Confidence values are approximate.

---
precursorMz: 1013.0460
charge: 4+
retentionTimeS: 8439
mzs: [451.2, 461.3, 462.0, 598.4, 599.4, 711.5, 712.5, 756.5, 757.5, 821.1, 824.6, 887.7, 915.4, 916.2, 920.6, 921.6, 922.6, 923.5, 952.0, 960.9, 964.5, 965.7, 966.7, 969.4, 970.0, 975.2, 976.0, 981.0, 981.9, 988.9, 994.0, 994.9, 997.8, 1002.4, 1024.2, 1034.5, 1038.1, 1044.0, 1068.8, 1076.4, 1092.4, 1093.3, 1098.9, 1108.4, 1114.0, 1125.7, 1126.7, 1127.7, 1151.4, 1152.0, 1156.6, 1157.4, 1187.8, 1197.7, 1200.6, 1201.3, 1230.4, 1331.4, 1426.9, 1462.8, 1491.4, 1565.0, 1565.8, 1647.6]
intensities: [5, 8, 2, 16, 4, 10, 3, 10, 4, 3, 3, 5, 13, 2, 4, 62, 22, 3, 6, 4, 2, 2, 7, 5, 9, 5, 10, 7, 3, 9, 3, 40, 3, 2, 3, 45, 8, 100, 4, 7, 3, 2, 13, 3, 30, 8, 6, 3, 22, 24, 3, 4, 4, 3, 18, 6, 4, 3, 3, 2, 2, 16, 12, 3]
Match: [TMTpro]-GVPVVPGTDAPITSLHEAHEFSNTYGFPIIFK[TMTpro]
Certainty: high, 99%
Molecular formula: C177[13C]14H288N40[15N]4O52; Share of listed intensity explained: 63%; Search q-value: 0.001; Organism: Homo sapiens; Neutral mass: 4048.155 Da; Cleavage: one end was not made by the enzyme
Explained peaks: 1044.0 is b27 3+; 921.6 is y5; 994.9 is b26 3+; 1114.0 is b29 3+; 1151.4 is b30 3+; 922.6 is y5 13C; 1200.6 is b31 3+; 1565.0 is b27 2+; 598.4 is y2; 1098.9 is y27 3+; 711.5 is y3; 756.5 is b5; 1038.1 is y15 2+; 461.3 is b2; 1125.7 is y7; 451.2 is y1; 757.5 is b5 13C; 1068.8 is y6; 599.4 is y2 13C; 712.5 is y3 13C; 1426.9 is y22 2+; 1156.6 is b20 2+; 824.6 is y4; 1197.7 is b10; 1491.4 is b26 2+

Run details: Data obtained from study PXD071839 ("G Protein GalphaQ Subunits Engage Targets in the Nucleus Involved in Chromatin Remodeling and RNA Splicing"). Organism of origin: Homo sapiens. Sample details: strain: HEK293A; material: cells; extract: streptavidin pulldown of biotinylated proteins; multiplexed conditions: Galphaq(Q209L)-TurboID, Galphaq(wild type)-TurboID, TurboID-CaaX control. The digestion used trypsin. How were the spectra acquired? On Orbitrap Fusion, using CID. MS2 resolution: low (0.5 m/z tolerance).